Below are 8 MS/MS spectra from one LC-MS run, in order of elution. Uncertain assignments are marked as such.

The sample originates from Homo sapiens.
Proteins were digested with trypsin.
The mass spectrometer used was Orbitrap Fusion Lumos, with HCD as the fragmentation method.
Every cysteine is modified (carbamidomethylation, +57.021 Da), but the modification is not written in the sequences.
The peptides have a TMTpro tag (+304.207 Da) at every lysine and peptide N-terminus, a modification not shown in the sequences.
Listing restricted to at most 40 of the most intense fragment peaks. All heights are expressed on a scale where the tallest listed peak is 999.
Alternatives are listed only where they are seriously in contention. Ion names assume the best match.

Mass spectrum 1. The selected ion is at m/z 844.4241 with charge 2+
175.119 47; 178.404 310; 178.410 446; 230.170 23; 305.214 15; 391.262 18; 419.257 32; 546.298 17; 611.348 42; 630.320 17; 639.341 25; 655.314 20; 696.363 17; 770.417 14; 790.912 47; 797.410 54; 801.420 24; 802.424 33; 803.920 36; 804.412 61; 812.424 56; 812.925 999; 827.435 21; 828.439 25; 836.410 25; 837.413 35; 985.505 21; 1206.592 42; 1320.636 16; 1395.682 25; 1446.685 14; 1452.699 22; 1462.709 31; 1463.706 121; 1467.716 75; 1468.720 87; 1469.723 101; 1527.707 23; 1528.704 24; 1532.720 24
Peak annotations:
- y1, 175.119
- cleaved tag, 305.214
- a1, 391.262
- b1, 419.257
- y5, 546.298
- a3, 611.348
- y6-NH3, 630.320
- b3, 639.341
- b4, 696.363
- b5, 797.410
- prec-CH4SO++, 812.424
- y8-CH4SO, 827.435
- y10-CH4SO, 985.505
Putative peptide: NGYGTPM(+15.99)TSNAVR, 0.90

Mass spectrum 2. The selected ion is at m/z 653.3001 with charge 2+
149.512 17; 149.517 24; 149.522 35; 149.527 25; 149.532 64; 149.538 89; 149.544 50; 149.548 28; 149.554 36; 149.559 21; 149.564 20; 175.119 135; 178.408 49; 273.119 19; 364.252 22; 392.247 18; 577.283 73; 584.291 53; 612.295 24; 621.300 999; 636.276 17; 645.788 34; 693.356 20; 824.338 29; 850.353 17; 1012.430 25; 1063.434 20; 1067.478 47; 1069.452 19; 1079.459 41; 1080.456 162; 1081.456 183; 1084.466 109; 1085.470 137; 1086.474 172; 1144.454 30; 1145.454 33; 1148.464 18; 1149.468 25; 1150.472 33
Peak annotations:
- y1, 175.119
- y2-NH3, 273.119
- a1, 364.252
- b1, 392.247
- prec-CH4SO++, 621.300
- y6, 636.276
- b4-CH4SO, 693.356
- y8-CH4SO, 850.353
- b8-CH4SO, 1067.478
Putative peptide: SMM(+15.99)SMGADR, 0.50 or SM(+15.99)MSMGADR, 0.35
Same sequence; the site is what is uncertain.

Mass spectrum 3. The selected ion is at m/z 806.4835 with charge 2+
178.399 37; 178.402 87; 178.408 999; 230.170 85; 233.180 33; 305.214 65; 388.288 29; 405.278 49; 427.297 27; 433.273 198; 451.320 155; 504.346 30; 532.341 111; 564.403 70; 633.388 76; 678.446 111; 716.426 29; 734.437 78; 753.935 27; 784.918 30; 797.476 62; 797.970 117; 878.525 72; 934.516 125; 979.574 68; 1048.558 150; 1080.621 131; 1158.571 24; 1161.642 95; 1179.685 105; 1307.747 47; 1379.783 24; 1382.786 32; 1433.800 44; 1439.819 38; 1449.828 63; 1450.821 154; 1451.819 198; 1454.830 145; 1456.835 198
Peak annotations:
- cleaved tag, 305.214
- a1, 405.278
- b1, 433.273
- y1, 451.320
- a2, 504.346
- b2, 532.341
- y2, 564.403
- b3, 633.388
- y3, 678.446
- b4-H2O, 716.426
- b4, 734.437
- prec-H2O++, 797.476
- prec-NH3++, 797.970
- y5, 878.525
- b6, 934.516
- y6, 979.574
- b7, 1048.558
- y7, 1080.621
- b8, 1161.642
- y8, 1179.685
Putative peptide: QVTTAENLK, 0.99

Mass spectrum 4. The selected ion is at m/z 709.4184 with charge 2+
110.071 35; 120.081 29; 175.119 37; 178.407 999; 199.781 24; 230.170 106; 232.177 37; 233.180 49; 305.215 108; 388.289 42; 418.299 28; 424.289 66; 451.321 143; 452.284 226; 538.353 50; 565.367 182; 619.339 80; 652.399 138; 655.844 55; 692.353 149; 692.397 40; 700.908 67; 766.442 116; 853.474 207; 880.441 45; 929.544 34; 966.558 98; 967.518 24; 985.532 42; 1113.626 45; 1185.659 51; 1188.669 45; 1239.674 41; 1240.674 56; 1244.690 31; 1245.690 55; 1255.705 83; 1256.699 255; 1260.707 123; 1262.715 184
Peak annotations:
- immonium F, 120.081
- cleaved tag, 305.215
- a1, 424.289
- y1, 451.321
- b1, 452.284
- b2, 565.367
- b3, 652.399
- prec-NH3++, 700.908
- b4, 766.442
- b5, 853.474
- y6, 966.558
- b6, 967.518
Putative peptide: FISNSNK, 0.98

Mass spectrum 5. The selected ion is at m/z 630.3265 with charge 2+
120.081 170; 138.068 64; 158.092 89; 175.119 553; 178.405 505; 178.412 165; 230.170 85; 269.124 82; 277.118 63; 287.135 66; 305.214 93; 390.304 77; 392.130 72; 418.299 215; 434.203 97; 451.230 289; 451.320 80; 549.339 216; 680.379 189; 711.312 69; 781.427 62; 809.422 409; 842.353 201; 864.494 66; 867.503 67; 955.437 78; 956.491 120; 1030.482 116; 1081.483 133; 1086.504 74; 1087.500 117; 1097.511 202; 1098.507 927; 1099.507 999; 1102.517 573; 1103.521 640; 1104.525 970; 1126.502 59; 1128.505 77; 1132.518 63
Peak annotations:
- immonium F, 120.081
- y1-NH3, 158.092
- y1, 175.119
- y2-NH3, 287.135
- cleaved tag, 305.214
- a1, 390.304
- internal MME, 392.130
- b1, 418.299
- y3-NH3, 434.203
- y3, 451.230
- b2, 549.339
- b3, 680.379
- y5, 711.312
- a4, 781.427
- b4, 809.422
- y6, 842.353
- b5, 956.491
Putative peptide: IMMEFER, 0.99

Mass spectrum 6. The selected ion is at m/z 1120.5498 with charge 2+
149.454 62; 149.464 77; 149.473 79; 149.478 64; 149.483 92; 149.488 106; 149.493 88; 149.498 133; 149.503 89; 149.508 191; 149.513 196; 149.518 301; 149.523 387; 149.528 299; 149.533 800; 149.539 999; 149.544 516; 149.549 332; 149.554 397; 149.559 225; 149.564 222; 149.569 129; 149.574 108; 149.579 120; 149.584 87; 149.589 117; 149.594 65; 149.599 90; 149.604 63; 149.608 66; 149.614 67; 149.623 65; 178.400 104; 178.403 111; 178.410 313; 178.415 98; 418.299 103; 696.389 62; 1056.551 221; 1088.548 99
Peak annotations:
- b1, 418.299
- b3, 696.389
- prec-CH4SO++, 1088.548
Putative peptide: IYDQLYDEVNM(+15.99)M(+15.99)TIR, 0.60

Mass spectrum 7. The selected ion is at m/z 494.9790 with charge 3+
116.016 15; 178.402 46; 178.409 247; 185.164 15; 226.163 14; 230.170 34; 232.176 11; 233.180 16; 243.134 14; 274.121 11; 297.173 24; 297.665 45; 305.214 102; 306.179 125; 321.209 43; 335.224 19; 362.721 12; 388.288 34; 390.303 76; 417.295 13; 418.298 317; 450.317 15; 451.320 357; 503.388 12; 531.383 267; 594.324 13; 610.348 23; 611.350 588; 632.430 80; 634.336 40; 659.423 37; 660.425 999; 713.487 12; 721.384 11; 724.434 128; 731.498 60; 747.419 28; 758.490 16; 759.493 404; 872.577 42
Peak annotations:
- y1++, 226.163
- internal IE, 243.134
- internal LC, 274.121
- y2-NH3++, 297.665
- cleaved tag, 305.214
- y2++, 306.179
- y3++, 362.721
- a1, 390.303
- b1, 418.298
- y1, 451.320
- a2, 503.388
- b2, 531.383
- y2-NH3, 594.324
- y2, 611.350
- a3, 632.430
- b3, 660.425
- y3, 724.434
- a4, 731.498
- b4, 759.493
- b5, 872.577
Putative peptide: IIEVLCK, 0.99

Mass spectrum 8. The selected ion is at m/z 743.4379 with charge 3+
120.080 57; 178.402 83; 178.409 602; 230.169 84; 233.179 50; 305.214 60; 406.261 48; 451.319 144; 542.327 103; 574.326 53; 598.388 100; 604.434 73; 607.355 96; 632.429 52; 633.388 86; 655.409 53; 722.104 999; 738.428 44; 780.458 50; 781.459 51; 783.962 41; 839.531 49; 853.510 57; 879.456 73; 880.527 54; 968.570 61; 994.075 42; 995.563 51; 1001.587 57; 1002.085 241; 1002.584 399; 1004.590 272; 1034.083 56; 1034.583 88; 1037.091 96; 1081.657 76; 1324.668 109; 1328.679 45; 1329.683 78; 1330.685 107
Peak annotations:
- immonium F, 120.080
- cleaved tag, 305.214
- b1, 406.261
- y1, 451.319
- b7++, 574.326
- y2, 598.388
- a3, 604.434
- b3, 632.429
- prec-CH4SO+++, 722.104
- y4, 839.531
- y5, 968.570
- y6, 1081.657
Putative peptide: TLIM(+15.99)RPDLELQFK, 0.90